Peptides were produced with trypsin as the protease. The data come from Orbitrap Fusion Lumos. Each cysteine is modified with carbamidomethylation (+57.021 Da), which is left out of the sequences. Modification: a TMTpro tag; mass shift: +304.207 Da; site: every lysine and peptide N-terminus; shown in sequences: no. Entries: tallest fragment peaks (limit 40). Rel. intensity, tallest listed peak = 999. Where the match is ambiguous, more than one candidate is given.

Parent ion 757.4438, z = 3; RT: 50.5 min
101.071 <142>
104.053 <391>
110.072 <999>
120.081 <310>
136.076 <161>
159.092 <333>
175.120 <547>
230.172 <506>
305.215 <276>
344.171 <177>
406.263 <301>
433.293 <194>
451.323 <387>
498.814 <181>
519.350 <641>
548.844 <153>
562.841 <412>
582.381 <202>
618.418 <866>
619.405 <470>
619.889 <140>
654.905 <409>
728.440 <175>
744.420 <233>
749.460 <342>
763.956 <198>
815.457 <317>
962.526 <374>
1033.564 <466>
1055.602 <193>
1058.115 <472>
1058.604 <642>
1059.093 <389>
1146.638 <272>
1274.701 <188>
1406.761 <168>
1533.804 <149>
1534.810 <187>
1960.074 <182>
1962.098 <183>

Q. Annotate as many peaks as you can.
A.
mz,ion
175.120,y1 +R
744.420,y6
815.457,y7 +A
962.526,y8 +F
1033.564,y9 +A
1146.638,y10 +L
1274.701,y11 +Q
1533.804,y13 +QM
433.293,b2^2+ +KQ
498.814,b3^2+ +M
562.841,b4^2+ +Q
654.905,b6^2+ +LA
728.440,b7^2+ +F
763.956,b8^2+ +A
344.171,y2-NH3
101.071,imm(Q)
104.053,imm(M)
120.081,imm(F)
159.092,imm(W)
305.215,whole tag
1534.810,y13 M+1

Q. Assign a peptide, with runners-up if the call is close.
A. KQMQLAFAAVNVWR
How sure: secure

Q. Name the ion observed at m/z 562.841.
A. The m/z 562.841 peak is b4^2+, meaning the first 4 residues (KQMQ), charge 2+.